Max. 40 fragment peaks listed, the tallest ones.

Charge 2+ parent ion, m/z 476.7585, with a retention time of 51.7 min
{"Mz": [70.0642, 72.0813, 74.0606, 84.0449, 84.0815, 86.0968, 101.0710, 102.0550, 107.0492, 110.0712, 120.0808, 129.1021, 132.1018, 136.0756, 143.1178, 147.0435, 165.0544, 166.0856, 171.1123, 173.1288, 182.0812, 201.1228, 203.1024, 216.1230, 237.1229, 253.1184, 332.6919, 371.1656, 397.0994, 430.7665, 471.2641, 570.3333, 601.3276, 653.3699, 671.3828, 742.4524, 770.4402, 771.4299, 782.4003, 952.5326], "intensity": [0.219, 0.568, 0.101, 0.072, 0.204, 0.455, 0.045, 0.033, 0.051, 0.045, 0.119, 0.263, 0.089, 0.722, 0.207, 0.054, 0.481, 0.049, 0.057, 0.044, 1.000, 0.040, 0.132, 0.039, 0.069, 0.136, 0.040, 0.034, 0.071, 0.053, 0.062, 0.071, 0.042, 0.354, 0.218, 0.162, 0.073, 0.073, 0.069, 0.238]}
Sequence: GIKINSSAY
Est. probability: 90%
Molecular formula: C42H69N11O14; Calculated mass: 951.5025 Da; Precursor error: -0.1 ppm; Intensity explained: 43%; Precursor neutral mass: 951.502 Da; Order not fixed by the main ion series: G1-I2, K3-S7
Marked peaks: 182.0812 is y1, 136.0756 is imm Y, 86.0968 is imm L/I, 143.1178 is a2, 84.0815 is imm K-17, 253.1184 is y2, 771.4299 is b8, 782.4003 is y7, 171.1123 is b2

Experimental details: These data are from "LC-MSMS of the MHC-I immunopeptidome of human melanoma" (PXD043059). Sample organism: Homo sapiens. The sample: extract: MHC class I immunoprecipitated peptides. Protease: none. Note that the instrument was orbitrap.